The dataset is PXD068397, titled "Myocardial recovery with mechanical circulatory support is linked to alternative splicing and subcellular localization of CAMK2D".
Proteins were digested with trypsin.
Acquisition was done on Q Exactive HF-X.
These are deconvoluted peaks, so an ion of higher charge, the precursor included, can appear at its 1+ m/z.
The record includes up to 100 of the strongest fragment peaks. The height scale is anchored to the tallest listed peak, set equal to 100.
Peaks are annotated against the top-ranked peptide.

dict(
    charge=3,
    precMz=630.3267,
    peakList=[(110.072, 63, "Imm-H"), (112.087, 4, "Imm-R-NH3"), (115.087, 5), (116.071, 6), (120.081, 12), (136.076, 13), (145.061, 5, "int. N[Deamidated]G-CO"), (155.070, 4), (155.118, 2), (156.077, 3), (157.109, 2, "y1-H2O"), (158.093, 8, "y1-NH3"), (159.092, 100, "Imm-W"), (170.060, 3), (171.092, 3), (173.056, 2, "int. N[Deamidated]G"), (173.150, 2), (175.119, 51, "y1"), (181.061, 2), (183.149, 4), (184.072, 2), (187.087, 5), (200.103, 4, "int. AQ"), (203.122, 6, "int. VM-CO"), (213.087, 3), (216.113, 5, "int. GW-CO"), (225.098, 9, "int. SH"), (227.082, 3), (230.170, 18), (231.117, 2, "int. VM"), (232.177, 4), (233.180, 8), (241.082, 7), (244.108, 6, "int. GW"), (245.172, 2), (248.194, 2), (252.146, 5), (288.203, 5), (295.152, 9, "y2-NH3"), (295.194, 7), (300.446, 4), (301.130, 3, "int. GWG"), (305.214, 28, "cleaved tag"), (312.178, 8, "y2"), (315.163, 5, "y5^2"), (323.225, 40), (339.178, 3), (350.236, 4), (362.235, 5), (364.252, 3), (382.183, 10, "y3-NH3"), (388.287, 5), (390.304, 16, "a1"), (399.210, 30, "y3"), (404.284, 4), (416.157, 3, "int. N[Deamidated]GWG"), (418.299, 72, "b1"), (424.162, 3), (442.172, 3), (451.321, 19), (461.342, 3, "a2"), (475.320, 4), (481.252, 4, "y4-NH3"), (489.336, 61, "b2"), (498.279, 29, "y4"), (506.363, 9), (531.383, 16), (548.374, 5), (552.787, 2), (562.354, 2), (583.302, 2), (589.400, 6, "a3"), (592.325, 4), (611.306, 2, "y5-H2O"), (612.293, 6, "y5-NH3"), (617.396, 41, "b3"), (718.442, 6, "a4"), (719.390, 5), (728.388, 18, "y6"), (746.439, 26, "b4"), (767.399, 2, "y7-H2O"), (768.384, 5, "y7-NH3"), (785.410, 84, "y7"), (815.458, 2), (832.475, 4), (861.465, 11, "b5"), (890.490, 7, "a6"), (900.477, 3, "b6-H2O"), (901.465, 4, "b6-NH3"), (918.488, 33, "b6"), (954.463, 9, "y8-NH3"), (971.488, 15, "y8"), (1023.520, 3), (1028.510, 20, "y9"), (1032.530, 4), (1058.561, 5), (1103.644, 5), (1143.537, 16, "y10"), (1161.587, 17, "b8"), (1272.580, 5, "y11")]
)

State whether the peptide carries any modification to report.
Affirmative: a TMTpro tag on the N-terminus and deamidation on N5.

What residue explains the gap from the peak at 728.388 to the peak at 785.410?
Observed difference: 57.022. Matching residue: glycine (G). Residue mass: 57.021.

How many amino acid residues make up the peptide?
It has 14 residues.

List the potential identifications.
[TMTpro]-LAQEN[Deamidated]GWGVMVSHR (prob. 99%)